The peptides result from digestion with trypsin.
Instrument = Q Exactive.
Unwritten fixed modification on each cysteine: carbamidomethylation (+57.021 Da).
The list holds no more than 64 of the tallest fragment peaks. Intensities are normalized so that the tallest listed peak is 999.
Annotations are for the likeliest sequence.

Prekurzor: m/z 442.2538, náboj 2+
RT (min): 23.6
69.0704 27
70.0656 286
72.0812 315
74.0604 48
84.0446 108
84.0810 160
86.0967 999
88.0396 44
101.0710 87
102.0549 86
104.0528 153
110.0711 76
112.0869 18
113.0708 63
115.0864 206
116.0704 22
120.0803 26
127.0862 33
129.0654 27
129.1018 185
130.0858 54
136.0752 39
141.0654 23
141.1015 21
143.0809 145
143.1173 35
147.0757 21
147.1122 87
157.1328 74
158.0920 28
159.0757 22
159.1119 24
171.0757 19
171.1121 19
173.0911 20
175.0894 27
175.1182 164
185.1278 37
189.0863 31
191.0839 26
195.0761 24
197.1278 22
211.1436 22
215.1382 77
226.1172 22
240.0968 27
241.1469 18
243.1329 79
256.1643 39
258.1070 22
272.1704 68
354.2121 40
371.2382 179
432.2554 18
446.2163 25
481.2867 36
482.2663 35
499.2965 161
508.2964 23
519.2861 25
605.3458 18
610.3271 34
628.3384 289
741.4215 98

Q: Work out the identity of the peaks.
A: 70.07 [imm. P], 72.08 [imm. V], 84.04 [imm. E-H2O], 86.10 [imm. L/I], 101.07 [imm. Q], 102.05 [imm. E], 112.09 [imm. R-NH3], 115.09 [a2], 143.08 [b2], 157.13 [AI-CO internal], 158.09 [y1-NH3], 175.12 [y1], 185.13 [AI internal], 197.13 [PV internal], 215.14 [IE-CO internal], 226.12 [QP internal], 240.10 [EQ-H2O internal], 243.13 [IE internal], 256.16 [b3], 258.11 [EQ internal], 354.21 [y3-NH3], 371.24 [y3], 481.29 [y4-H2O], 482.27 [y4-NH3], 499.30 [y4], 628.34 [y5], 741.42 [y6]

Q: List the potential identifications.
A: AAIEQPVR 99%

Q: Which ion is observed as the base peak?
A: The signal at m/z 86.0967 is annotated imm. L/I: the immonium ion of leucine or isoleucine.

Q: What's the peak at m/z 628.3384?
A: The ion y5 gives the peak at m/z 628.3384; it corresponds to the last 5 residues (EQPVR), charge 1+.